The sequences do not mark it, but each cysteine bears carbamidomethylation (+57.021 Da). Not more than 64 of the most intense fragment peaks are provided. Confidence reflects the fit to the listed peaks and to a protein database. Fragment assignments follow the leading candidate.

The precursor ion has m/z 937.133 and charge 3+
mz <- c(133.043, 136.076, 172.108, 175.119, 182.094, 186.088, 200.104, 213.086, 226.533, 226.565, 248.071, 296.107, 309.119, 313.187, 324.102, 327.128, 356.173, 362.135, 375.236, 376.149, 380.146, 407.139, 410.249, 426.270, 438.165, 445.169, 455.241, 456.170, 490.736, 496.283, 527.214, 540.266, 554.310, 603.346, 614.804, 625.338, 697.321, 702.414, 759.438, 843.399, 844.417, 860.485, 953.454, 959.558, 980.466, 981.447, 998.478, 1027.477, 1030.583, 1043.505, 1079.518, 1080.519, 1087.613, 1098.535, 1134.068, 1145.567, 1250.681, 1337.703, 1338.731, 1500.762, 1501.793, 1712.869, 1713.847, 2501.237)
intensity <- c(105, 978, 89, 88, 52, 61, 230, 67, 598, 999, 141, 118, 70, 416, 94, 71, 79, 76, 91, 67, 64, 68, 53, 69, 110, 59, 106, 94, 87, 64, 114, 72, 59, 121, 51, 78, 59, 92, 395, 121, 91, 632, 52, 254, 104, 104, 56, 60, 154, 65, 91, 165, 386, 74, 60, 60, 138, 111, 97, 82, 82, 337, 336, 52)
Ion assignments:
ion	m/z
y1+	175.119
y3+	375.236
y5+	603.346
y6+	702.414
y7+	759.438
y8+	860.485
y9+	959.558
y10+	1030.583
y11+	1087.613
y12+	1250.681
y13+	1337.703
y14+	1500.762
y16+	1712.869
b2+	186.088
b10+	998.478
b4-NH3+	327.128
b5-NH3+	456.170
b6-NH3+	527.214
b8-NH3+	697.321
b9-H2O+	843.399
b10-H2O+	980.466
b10-NH3+	981.447
b10-H2O++	490.736
b11-H2O+	1079.518
b11-NH3+	1080.519
b11-H2O++	540.266
int. PD	213.086
int. AFH	356.173
int. PDY	376.149
int. VAFH	455.241
immonium Y	136.076
Sequence: QGGTEAVAFHVPDYSYGAVTGVVESIR
Confidence: 99%
Not ruled out: n/a
Modifications: none; Cleavages seen: 15 of 26; Source protein: NAD-binding protein (FOMPIDRAFT_1032157, S8F5J6); Position in protein: 51-77; Precursor neutral mass: 2808.377 Da; Order not fixed by the main ion series: Q1-G2, G3-H10, P12-D13, V23-E24, S25-I26

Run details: The sample originates from Fomitopsis pinicola. The protease used was trypsin. Note that the instrument was Orbitrap Exploris 480.